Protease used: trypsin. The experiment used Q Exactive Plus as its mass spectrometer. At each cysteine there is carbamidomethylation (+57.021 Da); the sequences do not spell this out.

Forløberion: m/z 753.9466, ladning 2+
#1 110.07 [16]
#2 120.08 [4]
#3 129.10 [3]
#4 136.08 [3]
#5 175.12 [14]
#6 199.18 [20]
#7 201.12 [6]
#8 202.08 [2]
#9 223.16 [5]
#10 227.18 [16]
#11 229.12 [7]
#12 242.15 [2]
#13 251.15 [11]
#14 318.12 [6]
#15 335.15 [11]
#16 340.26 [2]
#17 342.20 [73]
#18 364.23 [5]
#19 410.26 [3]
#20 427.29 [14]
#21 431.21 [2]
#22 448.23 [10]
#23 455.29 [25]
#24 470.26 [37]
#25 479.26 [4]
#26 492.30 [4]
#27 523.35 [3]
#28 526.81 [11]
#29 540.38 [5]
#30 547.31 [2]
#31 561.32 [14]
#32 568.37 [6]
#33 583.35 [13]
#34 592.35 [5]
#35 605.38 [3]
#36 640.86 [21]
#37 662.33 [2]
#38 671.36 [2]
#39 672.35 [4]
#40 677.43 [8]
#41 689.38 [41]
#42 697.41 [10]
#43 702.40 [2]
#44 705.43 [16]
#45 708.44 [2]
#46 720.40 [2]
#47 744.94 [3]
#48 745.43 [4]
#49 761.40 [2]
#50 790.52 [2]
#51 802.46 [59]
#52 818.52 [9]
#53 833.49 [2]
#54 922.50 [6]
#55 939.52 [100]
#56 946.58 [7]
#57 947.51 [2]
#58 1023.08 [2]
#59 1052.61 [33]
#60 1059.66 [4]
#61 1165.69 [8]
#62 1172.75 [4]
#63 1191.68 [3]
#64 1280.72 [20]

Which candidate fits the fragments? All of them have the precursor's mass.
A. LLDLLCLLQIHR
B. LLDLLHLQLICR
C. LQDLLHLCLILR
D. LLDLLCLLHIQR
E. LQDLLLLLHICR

B, peptide LLDLLHLQLICR. In terms of matched b and y ions, the counts are 14 for A, 24 for B, 7 for C, 14 for D and 9 for E.

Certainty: very strong, 99%
Fragment annotation: 175.12 y1 | 335.15 y2 | 448.23 y3 | 561.32 y4 | 689.38 y5 | 802.46 y6 | 939.52 y7 | 470.26 y7²⁺ | 1052.61 y8 | 526.81 y8²⁺ | 1165.69 y9 | 583.35 y9²⁺ | 1280.72 y10 | 640.86 y10²⁺ | 697.41 y11²⁺ | 227.18 b2 | 342.20 b3 | 455.29 b4 | 568.37 b5 | 705.43 b6 | 818.52 b7 | 946.58 b8 | 1059.66 b9 | 1172.75 b10 | 318.12 y2-NH3 | 431.21 y3-NH3 | 672.35 y5-NH3 | 922.50 y7-NH3 | 199.18 a2 | 427.29 a4 | 540.38 a5 | 677.43 a6 | 790.52 a7 | 744.94 prec-H2O²⁺ | 745.43 prec-NH3²⁺ | 201.12 LD-CO internal | 223.16 LH-CO internal | 229.12 LD internal | 242.15 LQ internal | 251.15 LH internal | 364.23 LLH internal | 479.26 DLLH internal | 492.30 LHLQ internal | 110.07 Imm-H